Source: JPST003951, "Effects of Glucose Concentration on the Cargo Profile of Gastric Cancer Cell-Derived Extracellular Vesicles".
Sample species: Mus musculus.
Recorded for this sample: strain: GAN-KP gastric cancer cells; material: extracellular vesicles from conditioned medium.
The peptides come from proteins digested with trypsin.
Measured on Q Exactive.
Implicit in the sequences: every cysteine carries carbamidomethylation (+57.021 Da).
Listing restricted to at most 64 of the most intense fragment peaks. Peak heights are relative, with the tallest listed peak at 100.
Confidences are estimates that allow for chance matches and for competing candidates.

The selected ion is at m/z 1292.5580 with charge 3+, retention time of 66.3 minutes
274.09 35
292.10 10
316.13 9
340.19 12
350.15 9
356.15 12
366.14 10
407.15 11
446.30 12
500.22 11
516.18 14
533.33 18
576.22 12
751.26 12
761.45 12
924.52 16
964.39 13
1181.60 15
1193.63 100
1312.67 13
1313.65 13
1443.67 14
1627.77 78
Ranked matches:
* WYTSYACPEEPLECM(+15.99)VTDPSMMEQYDLSSLVK (confidence 90%)
Chemical formula: C168H251N37O58S5
Calculated monoisotopic mass: 3874.6432 Da
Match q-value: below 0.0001
From protein: Cation-independent mannose-6-phosphate receptor (Igf2r, Q07113)
Protein's organism: Mus musculus
Measured neutral mass: 3874.652 Da
Peaks accounted for:
446.30 y4
533.33 y5
761.45 y7
924.52 y8
1181.60 y10
1312.67 y11
1443.67 y12
1627.77 y14
350.15 b2
316.13 internal-PSM
340.19 internal-EPL
356.15 internal-PEE
407.15 internal-QYD
500.22 internal-PLEC
516.18 internal-CPEE